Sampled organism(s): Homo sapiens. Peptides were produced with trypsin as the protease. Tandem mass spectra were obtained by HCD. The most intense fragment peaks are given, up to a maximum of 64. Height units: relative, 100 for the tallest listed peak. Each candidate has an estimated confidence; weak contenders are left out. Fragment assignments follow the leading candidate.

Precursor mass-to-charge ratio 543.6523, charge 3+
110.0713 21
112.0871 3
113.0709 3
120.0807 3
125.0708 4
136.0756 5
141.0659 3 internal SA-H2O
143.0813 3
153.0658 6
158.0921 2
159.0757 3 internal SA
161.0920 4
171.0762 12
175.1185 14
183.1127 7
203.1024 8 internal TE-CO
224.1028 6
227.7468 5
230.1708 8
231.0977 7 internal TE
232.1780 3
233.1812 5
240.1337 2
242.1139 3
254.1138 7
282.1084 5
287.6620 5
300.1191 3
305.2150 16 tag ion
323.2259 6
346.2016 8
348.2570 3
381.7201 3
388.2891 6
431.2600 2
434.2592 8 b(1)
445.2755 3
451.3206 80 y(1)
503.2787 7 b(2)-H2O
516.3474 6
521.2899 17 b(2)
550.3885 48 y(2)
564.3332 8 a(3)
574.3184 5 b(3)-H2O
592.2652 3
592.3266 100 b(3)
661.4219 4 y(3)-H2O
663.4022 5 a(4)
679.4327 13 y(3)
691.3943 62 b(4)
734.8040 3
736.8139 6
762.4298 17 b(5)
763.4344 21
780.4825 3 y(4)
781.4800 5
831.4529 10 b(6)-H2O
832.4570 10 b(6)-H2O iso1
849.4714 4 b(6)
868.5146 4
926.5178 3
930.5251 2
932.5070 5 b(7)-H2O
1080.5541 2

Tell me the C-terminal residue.
The residue is lysine (K).

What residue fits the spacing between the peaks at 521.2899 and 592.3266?
Observed difference: 71.0367. Matching residue: alanine (A). Residue mass: 71.0371.

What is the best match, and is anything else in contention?
1. [TMTpro]-ESAVASTEVK[TMTpro] (99%)

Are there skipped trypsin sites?
There are none.

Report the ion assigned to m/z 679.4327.
m/z 679.4327 corresponds to y(3), i.e. the last 3 residues (EVK), charge 1+.

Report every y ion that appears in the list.
y1, y2, y3 and y4.

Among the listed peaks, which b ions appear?
b1, b2, b3, b4, b5 and b6.